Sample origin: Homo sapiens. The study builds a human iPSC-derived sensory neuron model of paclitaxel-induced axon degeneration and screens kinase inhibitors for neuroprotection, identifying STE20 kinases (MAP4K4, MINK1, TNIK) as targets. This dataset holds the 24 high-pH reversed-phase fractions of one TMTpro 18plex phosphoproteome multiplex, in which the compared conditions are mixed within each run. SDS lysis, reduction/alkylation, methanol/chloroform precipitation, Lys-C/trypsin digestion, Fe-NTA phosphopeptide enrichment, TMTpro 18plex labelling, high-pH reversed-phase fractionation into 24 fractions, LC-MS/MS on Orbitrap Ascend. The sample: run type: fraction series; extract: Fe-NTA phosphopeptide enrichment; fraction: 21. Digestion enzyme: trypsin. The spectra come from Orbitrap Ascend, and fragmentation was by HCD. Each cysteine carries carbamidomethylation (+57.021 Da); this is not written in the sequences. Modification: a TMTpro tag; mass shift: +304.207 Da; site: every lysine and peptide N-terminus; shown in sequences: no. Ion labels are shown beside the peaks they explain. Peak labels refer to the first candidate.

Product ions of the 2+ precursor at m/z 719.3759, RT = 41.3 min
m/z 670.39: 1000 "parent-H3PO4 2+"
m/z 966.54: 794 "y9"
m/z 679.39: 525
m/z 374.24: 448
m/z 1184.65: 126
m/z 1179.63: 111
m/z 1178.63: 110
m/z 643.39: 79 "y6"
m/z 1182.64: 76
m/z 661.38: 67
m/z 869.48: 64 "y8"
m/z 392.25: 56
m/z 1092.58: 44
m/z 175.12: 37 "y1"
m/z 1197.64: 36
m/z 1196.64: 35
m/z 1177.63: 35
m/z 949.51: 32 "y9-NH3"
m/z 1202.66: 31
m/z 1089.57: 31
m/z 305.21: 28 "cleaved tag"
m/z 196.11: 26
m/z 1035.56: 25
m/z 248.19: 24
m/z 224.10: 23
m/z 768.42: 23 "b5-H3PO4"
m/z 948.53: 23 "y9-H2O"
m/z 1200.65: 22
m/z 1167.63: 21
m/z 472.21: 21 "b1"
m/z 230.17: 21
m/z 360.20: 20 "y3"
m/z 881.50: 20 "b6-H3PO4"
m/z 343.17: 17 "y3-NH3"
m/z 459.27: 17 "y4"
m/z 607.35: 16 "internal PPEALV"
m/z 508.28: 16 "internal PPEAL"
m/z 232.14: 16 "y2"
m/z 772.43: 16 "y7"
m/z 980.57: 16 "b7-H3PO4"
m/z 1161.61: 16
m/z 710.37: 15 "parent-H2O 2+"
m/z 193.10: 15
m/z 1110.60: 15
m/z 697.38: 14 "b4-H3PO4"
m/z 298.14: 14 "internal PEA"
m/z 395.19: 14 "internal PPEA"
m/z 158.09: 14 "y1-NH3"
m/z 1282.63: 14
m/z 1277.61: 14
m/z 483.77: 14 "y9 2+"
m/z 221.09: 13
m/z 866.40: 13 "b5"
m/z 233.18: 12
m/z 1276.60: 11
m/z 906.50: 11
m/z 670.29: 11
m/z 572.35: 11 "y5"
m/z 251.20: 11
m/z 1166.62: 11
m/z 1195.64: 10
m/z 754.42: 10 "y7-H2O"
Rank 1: S(+79.97)PPEALVQGR
Estimated confidence: secure
Other possibilities: none in contention
PTMs: phosphorylation on S1
Molecular formula: C53[13C]7H102N15[15N]2O21P
Precursor mass error: +1.6 ppm
Explained intensity: 54%
Cleavages seen: 9 of 9
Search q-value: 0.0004
Protein's organism: Homo sapiens
Order taken from the database: none